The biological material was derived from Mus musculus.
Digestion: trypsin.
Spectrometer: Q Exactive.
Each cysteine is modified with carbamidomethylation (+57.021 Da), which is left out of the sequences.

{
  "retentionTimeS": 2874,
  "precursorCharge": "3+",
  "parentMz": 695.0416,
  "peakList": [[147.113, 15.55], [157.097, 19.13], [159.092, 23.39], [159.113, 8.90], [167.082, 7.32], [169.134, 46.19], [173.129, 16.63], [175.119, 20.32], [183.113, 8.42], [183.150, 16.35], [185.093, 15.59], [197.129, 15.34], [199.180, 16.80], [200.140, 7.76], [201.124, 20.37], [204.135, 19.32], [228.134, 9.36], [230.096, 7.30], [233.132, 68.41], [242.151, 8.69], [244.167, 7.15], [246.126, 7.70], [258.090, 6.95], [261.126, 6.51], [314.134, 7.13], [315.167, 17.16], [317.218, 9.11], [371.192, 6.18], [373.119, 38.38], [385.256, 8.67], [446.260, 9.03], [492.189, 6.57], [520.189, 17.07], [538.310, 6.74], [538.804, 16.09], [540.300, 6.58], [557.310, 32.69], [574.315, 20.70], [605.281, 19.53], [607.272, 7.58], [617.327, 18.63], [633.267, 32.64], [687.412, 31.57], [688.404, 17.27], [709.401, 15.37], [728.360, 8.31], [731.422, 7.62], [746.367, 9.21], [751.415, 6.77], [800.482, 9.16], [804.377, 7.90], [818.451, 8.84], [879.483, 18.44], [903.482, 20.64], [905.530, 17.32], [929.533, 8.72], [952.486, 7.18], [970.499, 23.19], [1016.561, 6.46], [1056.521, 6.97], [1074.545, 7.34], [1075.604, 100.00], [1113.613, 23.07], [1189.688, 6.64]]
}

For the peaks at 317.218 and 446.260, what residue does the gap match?
Observed difference: 129.042. Matching residue: glutamate (E). Residue mass: 129.043.

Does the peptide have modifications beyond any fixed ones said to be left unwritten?
No modification to report.

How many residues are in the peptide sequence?
Peptide length = 22 residues.

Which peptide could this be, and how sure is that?
AKGPGAGGLSSSPSEILQELGK - almost certain

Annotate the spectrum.
y1	147.113
y3^2	159.113
b2-NH3	183.113
b2	200.140
y2	204.135
GGL internal	228.134
PSE internal	314.134
GGLS internal	315.167
y3	317.218
LQE internal	371.192
y4	446.260
PSEIL internal	540.300
y10^2	557.310
y5	574.315
y6	687.412
b9	709.401
y7	800.482
y8	929.533
b12-H2O	952.486
b12	970.499
y9	1016.561
y10	1113.613

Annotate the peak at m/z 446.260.
Identity of m/z 446.260: y4 - the last 4 residues (ELGK), charge 1+.

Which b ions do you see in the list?
b2, b9 and b12.

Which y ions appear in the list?
y1, y2, y3, y4, y5, y6, y7, y8, y9 and y10.

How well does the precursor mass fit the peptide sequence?
Referenced to the computed m/z of 695.0392, the error is +3.5 ppm.